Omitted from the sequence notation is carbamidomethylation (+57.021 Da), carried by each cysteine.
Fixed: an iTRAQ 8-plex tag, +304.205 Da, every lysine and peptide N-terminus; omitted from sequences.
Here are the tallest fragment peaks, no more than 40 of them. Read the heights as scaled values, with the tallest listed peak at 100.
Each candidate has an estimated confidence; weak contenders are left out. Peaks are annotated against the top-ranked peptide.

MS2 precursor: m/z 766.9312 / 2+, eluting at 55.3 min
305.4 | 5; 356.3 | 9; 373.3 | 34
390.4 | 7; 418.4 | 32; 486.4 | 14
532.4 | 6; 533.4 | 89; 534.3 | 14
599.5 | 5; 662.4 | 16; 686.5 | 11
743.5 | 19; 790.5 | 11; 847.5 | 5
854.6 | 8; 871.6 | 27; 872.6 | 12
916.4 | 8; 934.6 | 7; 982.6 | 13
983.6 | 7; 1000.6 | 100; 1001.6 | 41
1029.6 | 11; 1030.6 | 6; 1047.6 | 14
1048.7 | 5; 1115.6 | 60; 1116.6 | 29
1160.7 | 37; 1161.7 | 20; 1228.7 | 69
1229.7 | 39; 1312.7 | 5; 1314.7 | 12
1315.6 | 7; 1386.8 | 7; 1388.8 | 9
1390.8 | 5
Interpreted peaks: y3 at 373.3; y4 at 486.4; y5 at 599.5; y6 at 686.5; y7 at 743.5; y8 at 871.6; y9 at 1000.6; y10 at 1115.6; b1 at 418.4; b2 at 533.4; b3 at 662.4; b4 at 790.5; b5 at 847.5; b6 at 934.6; b7 at 1047.6; b8 at 1160.7; y3-NH3 at 356.3; y8-NH3 at 854.6; y9-H2O at 982.6; b6-H2O at 916.4; b7-H2O at 1029.6; a1 at 390.4; b2 isotope at 534.3; y8 isotope at 872.6; y9 isotope at 1001.6; b7 isotope at 1048.7; y10 isotope at 1116.6; b8 isotope at 1161.7
What it could be:
#1 LDEQGSIIPTR, probability 99%
Mods: only the fixed ones; Explained intensity: 79%; Bonds covered: 8 of 10; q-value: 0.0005; Observed mass: 1531.848 Da; Order not shown by the fragments: P9-R11

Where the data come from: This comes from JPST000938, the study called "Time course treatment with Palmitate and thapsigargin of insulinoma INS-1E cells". The sample analysed here came from Rattus rattus. Recorded for this sample: material: INS-1E insulinoma cells; strain: INS-1E. Digestion was done with trypsin. Run on LTQ Orbitrap Velos, fragmented with CID. The fragment scans are low resolution (about ±0.5 m/z).